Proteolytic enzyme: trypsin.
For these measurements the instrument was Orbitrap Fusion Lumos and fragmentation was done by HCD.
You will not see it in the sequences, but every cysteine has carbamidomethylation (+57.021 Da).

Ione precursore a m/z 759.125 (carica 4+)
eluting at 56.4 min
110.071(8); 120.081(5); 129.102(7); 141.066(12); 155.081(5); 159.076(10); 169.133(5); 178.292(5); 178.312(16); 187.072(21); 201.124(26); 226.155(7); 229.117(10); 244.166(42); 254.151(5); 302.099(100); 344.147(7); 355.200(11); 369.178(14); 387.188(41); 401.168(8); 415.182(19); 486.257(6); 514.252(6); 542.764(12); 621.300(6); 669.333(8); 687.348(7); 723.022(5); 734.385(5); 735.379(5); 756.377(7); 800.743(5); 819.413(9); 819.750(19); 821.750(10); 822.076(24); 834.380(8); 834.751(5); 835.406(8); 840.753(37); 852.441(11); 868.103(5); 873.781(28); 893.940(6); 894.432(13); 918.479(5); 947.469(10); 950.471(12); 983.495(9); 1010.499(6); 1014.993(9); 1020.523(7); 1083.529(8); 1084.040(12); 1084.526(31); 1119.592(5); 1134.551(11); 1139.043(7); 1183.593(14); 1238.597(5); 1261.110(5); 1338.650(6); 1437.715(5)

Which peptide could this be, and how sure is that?
* ADDIVGPVTHEIFENNVVHLM[Oxidation]WQEPK, probability 99%

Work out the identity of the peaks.
302.10 [b3], 244.17 [y2], 387.19 [a4], 840.75 [y21+++], 1084.53 [y8], 873.78 [y22+++], 201.12 [internal VT], 187.07 [b2], 415.18 [b4], 1183.59 [y9], 950.47 [y15++], 1084.04 [y17++ iso1], 542.76 [y8++], 355.20 [y3-H2O], 1134.55 [b11], 159.08 [a2], 821.75 [y20+++], 229.12 [internal DI], 947.47 [y7], 1014.99 [y16++], 834.38 [y6], 1083.53 [y17++], 110.07 [immonium H], 669.33 [y5-H2O], 226.16 [y2-H2O], 344.15 [internal DDI], 687.35 [y5], 1020.52 [y8-CH4SO], 129.10 [y1-H2O], 756.38 [y18+++], 486.26 [a5], 514.25 [b5], 893.94 [y14++], 918.48 [y15-CH4SO++], 254.15 [internal VGP], 1119.59 [y9-CH4SO], 155.08 [internal GP], 120.08 [immonium F]